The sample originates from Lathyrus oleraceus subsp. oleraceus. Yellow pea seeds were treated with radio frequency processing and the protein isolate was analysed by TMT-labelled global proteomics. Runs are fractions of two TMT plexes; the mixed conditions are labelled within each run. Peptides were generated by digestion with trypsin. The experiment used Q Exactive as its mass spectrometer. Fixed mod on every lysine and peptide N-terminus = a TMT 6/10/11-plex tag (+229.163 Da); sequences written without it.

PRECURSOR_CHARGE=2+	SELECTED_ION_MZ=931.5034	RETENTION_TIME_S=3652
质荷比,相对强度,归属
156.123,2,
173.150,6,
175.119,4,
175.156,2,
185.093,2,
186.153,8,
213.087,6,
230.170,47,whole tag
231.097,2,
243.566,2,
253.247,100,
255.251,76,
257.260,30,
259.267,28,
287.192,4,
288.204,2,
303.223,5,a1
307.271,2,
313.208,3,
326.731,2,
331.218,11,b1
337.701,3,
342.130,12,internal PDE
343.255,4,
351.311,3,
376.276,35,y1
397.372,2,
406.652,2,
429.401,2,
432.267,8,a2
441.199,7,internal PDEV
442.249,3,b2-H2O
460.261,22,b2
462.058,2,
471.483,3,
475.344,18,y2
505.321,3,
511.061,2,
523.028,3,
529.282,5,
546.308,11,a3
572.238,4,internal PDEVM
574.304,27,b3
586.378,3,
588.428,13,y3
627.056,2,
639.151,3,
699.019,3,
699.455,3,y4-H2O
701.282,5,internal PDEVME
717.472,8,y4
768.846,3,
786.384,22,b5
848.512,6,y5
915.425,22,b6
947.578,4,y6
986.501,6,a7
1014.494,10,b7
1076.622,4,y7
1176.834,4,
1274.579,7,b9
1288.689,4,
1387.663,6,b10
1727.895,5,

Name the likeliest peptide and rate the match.
TENPDEVMEIVK
Estimated confidence: 99%

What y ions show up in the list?
y1, y2, y3, y4, y5, y6 and y7.

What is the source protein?
Eukaryotic translation initiation factor 3 subunit M (KIW84_011694, A0A9D5BFP1, Pisum sativum), residues 90 to 101.

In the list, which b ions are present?
b1, b2, b3, b5, b6, b7, b9 and b10.

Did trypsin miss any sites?
Zero missed sites.